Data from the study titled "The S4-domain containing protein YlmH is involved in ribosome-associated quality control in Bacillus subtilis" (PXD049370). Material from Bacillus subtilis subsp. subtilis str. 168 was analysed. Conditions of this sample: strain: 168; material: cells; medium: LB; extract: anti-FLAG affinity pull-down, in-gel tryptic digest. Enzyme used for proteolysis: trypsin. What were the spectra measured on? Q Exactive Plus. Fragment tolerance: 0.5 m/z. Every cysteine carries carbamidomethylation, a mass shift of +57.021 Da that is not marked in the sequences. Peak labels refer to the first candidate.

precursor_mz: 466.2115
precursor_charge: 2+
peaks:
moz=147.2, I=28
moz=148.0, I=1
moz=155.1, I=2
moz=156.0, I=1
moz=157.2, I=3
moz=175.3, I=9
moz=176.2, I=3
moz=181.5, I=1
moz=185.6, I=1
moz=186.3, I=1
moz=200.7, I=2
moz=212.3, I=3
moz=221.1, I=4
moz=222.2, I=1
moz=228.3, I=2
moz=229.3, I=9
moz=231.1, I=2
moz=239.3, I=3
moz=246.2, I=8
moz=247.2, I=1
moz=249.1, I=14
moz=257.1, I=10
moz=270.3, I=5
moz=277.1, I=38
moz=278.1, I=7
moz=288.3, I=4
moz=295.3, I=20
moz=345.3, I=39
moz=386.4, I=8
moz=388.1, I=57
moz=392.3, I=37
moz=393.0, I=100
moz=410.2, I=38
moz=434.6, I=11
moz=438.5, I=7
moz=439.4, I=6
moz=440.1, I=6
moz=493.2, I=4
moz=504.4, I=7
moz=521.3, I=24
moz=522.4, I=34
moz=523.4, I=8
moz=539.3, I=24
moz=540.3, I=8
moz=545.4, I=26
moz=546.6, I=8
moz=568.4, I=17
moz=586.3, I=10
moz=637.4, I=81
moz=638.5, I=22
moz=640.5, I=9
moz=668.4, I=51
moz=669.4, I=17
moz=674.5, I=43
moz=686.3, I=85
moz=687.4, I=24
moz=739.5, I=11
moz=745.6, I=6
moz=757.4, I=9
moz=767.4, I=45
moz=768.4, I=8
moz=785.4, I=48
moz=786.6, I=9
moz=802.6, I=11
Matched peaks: 147.2 y1, 246.2 y2, 522.4 y4, 637.4 y5, 388.1 y6^2+, 295.3 b2, 410.2 b3, 539.3 b4, 686.3 b5, 785.4 b6, 228.3 y2-H2O, 229.3 y2-NH3, 504.4 y4-H2O, 277.1 b2-H2O, 392.3 b3-H2O, 521.3 b4-H2O, 668.4 b5-H2O, 767.4 b6-H2O, 757.4 y6-NH3 or a6, 523.4 y4 iso1, 540.3 b4 iso1, 638.5 y5 iso1, 669.4 b5-H2O iso1, 687.4 b5 iso1, 786.6 b6 iso1
Possible identities:
* (+27.99)-EHDEFVK - 90%
Mods: formylation on the N-terminus
Calculated mass: 930.4083 Da
Mass error: +0.1 ppm
Explained intensity: 64%
Cleavages seen: 6 of 6
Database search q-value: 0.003
Protein: Replication initiation factor RepA (repA, Q84BM6)
Position in protein: 207-213
Neutral mass: 930.408 Da
Order taken from the database: none